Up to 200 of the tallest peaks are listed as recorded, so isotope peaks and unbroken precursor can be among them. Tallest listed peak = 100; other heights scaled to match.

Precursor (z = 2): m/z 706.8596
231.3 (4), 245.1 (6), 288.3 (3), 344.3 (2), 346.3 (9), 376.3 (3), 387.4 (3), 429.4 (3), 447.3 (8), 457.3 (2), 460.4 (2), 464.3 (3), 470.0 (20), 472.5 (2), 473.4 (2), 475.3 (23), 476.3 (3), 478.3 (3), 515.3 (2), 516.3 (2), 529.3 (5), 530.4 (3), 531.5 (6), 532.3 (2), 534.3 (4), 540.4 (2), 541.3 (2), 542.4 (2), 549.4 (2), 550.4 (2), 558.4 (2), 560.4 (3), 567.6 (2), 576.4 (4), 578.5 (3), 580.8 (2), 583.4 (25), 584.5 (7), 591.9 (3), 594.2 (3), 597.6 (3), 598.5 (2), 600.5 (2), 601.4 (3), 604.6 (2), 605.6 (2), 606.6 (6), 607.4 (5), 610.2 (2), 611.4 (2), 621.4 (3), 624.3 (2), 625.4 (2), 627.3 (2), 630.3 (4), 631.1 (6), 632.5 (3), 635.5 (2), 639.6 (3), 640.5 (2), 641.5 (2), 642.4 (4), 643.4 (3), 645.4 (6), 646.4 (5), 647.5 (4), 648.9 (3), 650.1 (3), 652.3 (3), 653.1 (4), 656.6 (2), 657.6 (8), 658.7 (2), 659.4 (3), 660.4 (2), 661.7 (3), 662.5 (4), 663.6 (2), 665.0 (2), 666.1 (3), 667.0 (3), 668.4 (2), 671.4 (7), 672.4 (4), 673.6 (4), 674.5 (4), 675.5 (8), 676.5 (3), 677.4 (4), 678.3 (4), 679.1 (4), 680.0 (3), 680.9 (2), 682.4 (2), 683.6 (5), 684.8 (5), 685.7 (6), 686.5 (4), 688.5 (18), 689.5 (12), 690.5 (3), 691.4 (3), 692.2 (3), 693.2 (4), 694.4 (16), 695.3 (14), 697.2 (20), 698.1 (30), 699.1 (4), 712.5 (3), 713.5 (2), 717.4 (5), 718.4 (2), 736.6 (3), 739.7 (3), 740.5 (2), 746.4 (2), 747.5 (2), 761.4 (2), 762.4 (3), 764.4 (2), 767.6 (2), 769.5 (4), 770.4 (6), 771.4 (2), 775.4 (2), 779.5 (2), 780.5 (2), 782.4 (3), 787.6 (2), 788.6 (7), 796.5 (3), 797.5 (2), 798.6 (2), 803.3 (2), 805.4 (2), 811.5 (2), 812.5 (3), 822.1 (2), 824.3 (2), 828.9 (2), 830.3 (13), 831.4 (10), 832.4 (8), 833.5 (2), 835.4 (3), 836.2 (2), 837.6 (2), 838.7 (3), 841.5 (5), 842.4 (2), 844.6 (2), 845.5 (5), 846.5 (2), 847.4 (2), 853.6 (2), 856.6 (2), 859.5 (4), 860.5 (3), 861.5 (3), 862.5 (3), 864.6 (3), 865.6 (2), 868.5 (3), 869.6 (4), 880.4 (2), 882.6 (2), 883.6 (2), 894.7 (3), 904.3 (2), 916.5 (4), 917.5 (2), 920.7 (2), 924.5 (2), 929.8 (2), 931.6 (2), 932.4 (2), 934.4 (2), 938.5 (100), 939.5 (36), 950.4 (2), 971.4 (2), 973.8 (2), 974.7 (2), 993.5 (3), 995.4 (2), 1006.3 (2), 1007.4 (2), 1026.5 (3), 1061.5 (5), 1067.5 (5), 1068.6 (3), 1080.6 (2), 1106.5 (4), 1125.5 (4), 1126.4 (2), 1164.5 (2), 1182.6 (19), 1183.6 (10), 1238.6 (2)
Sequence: VMDEPEEPVVLR
Assignment confidence: 99%
Molecular formula: C61H101N15O21S
Error: +2.1 ppm
Explained intensity: 37%
Cleavages seen: 8 of 11
Neutral mass: 1411.705 Da
Matched peaks: [(288.3, "y2"), (583.4, "y5"), (841.5, "y7"), (938.5, "y8"), (470.0, "y8++"), (1182.6, "y10"), (346.3, "b3"), (475.3, "b4"), (830.3, "b7"), (1026.5, "b9"), (1125.5, "b10"), (1238.6, "b11"), (694.4, "y6-H2O"), (447.3, "a4"), (698.1, "precursor-H2O++"), (476.3, "b4 M+1"), (584.5, "y5 M+1"), (842.4, "y7 M+1"), (939.5, "y8 M+1"), (1126.4, "b10 M+1"), (1183.6, "y10 M+1")]

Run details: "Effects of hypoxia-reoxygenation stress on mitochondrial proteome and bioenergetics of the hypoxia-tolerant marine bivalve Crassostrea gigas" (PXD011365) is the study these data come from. Sample from Magallana gigas. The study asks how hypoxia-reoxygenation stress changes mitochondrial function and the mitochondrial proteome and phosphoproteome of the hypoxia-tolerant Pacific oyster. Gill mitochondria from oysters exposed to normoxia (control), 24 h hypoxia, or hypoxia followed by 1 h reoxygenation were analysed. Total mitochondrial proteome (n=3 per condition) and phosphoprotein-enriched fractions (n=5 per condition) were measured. Experimental condition: material: gill mitochondria; extract: phosphoprotein-enriched mitochondrial proteins. The protease used was trypsin. The fragment scans are low resolution (about ±0.5 m/z).